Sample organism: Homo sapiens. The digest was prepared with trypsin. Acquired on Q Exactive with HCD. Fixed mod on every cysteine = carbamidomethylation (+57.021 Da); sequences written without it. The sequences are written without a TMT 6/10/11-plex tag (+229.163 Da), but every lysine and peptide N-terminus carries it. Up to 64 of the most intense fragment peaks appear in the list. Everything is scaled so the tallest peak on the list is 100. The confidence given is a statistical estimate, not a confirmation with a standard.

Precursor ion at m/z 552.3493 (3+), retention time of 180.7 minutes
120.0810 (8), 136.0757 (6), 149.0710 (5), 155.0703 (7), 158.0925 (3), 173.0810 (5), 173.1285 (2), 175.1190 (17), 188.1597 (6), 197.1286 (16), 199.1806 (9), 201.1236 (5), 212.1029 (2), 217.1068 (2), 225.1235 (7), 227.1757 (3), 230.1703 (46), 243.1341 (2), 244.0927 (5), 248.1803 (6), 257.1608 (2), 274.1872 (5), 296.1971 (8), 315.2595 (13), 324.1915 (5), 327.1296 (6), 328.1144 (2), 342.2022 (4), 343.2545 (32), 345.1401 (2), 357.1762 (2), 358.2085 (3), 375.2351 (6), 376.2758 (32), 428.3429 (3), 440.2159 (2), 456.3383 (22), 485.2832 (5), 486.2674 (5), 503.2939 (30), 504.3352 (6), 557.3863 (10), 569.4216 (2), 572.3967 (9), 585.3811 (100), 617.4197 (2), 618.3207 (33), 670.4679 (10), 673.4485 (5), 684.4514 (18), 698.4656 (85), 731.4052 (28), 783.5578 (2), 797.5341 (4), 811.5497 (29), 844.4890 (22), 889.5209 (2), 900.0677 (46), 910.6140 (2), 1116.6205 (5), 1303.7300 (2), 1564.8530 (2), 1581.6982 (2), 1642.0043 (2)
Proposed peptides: {"LLELILLDQTVR": 0.99}
Modifications: only the fixed ones
Elemental formula: C73[13C]4H136N17[15N]O21
Mass error: +1.7 ppm
Matched intensity: 71%
Bond coverage: 11 of 11
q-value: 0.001
Organism: Homo sapiens
Annotation: 158.09 -> y1-NH3+; 173.13 -> int TV-CO; 175.12 -> y1+; 199.18 -> int LI-CO; 201.12 -> int TV; 225.12 -> int LE-H2O; 227.18 -> int LI; 230.17 -> intact tag; 243.13 -> int LE; 244.09 -> int DQ; 257.16 -> y2-NH3+; 274.19 -> y2+; 315.26 -> a1+; 327.13 -> int DQT-H2O; 342.20 -> int LLD; 343.25 -> b1+; 345.14 -> int DQT; 357.18 -> int LDQ; 358.21 -> y3-NH3+; 375.24 -> y3+; 428.34 -> a2+; 456.34 -> b2+; 485.28 -> y4-H2O+; 486.27 -> y4-NH3+; 503.29 -> y4+; 557.39 -> a3+; 585.38 -> b3+; 618.32 -> y5+; 670.47 -> a4+; 698.47 -> b4+; 731.41 -> y6+; 783.56 -> a5+; 811.55 -> b5+; 844.49 -> y7+